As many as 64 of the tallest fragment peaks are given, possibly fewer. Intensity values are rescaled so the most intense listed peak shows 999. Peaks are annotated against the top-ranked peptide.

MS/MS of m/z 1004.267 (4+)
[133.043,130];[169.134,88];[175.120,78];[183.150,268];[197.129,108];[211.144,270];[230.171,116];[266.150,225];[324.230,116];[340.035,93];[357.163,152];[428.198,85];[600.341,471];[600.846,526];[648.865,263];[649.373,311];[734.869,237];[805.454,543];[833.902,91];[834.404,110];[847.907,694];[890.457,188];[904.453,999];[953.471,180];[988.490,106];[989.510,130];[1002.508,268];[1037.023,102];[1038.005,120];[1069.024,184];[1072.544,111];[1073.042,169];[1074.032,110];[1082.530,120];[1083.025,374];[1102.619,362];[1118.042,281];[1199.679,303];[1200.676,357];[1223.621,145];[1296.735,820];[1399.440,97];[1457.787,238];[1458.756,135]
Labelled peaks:
904.453 b11 2+
1296.735 y12
847.907 b10 2+
805.454 y7
600.846 y11 2+ isotope
600.341 y11 2+
1102.619 y10
1200.676 y11 isotope
1199.679 y11
1118.042 b15 2+
211.144 LP internal
1002.508 b13 2+
183.150 LP-CO internal
648.865 y12 2+
734.869 b8 2+
133.043 immonium C(cam)
1082.530 b14 2+
230.171 tag ion
324.230 PII internal
1074.032 b14-NH3 2+
197.129 PV internal
169.134 PV-CO internal
428.198 PVC[+57.0215]A internal
175.120 y1
Possible identities:
1) [+229.1629]-C[+57.0215]TEEGK[+229.1629]W[+31.9898]SPELPVC[+57.0215]APIIC[+57.0215]PPPSIPTFATLR (speculative)
Precursor neutral mass: 4013.039 Da

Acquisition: The sample comes from Homo sapiens. Proteins were proteolysed with trypsin. Precursors were fragmented using HCD; instrument: Orbitrap Exploris 480.